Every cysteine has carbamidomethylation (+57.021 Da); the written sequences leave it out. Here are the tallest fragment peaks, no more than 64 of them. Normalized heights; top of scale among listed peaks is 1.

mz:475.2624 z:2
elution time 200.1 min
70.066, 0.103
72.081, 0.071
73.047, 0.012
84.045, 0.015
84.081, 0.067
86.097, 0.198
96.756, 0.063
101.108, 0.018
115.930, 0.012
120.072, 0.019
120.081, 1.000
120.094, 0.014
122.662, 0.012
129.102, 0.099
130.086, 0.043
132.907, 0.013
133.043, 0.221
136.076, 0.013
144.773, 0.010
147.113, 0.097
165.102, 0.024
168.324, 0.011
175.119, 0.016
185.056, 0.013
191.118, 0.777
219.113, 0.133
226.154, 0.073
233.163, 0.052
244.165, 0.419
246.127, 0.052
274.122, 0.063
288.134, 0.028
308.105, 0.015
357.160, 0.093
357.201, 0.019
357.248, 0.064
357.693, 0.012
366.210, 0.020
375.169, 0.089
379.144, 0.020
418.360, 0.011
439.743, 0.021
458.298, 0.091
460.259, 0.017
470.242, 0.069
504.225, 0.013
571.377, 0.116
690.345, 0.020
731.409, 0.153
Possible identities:
  AFCLTLPK | very strong, 99%
Chemical formula: C44H72N10O11S; Calculated mass: 948.5103 Da; Explained intensity: 89%; Backbone bonds with an ion: 7 of 7; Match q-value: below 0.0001; Source protein: Importin subunit alpha (TRIADDRAFT_56212, B3RXH6); Position in protein: 422-429
Fragment matches: 147.113: y1+, 244.165: y2+, 357.248: y3+, 458.298: y4+, 571.377: y5+, 731.409: y6+, 366.210: y6++, 439.743: y7++, 219.113: b2+, 379.144: b3+, 129.102: y1-H2O+, 130.086: y1-NH3+, 226.154: y2-H2O+, 357.201: y6-H2O++, 357.693: y6-NH3++, 191.118: a2+, 246.127: CL-CO internal, 274.122: CL internal, 308.105: FC internal, 357.160: CLT-H2O internal, 375.169: CLT internal, 70.066: imm(P), 84.081: imm(K-NH3), 86.097: imm(L/I), 101.108: imm(K), 120.081: imm(F), 133.043: imm(C(cam))

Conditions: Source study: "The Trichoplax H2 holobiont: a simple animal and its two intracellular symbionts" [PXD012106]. The analysed material came from Trichoplax sp. H2. Sample details: material: whole animals. Enzymatic digestion was performed using trypsin. Instrument and fragmentation method: Q Exactive, HCD.